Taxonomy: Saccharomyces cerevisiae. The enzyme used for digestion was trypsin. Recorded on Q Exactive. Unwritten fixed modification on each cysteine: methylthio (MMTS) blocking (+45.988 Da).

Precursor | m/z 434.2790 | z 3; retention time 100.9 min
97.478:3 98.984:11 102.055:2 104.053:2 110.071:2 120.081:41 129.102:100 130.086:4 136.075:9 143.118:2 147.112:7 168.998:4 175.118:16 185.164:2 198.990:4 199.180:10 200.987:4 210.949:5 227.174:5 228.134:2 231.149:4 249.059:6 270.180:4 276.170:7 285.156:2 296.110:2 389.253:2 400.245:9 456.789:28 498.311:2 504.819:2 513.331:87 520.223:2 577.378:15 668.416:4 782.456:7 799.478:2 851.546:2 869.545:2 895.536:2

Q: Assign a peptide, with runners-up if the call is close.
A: FKLLNGLAIRR (confidence 99%)

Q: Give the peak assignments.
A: {"175.12": "y1", "400.25": "y7^2", "456.79": "y8^2", "513.33": "y9^2", "577.38": "y10^2", "276.17": "b2", "389.25": "b3", "498.31": "y4-NH3", "668.42": "y6-NH3", "782.46": "y7-NH3", "895.54": "y8-NH3", "504.82": "y9-NH3^2", "199.18": "internal LL-CO", "227.17": "internal LL", "228.13": "internal LN", "285.16": "internal LNG", "120.08": "immonium F"}

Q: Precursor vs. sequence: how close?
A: m/z calculated: 434.2786. Resulting error: +1.0 ppm.

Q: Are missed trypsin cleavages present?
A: 2, C-terminal to K2 and R10.